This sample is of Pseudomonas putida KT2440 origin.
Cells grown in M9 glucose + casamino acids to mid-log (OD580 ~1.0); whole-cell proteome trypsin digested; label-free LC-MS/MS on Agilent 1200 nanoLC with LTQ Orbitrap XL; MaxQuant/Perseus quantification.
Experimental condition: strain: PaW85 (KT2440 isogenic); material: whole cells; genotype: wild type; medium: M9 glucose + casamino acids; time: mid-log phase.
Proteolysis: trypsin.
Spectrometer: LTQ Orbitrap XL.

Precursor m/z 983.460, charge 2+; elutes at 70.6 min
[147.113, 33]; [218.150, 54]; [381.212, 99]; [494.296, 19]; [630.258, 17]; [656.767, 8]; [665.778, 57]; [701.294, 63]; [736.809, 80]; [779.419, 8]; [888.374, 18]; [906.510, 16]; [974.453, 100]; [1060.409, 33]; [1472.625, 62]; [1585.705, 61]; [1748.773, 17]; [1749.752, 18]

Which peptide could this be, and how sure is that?
EAEETRGDGDAQAAAIYAK (almost certain)

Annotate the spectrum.
147.113 y1
218.150 y2
381.212 y3
494.296 y4
630.258 b12^2+
656.767 b13-18^2+
665.778 b13^2+
701.294 b14^2+
736.809 b15^2+
888.374 b8
906.510 y9
974.453 parent-18^2+
1060.409 b10
1472.625 b15
1585.705 b16
1748.773 b17

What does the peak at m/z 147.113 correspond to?
That peak, m/z 147.113, is y1: the last residue (K), charge 1+.

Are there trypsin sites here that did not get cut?
The enzyme failed to cut after R6, giving a count of 1.

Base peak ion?
The peak at m/z 974.453 comes from parent-18^2+, that is, the whole peptide after loss of water.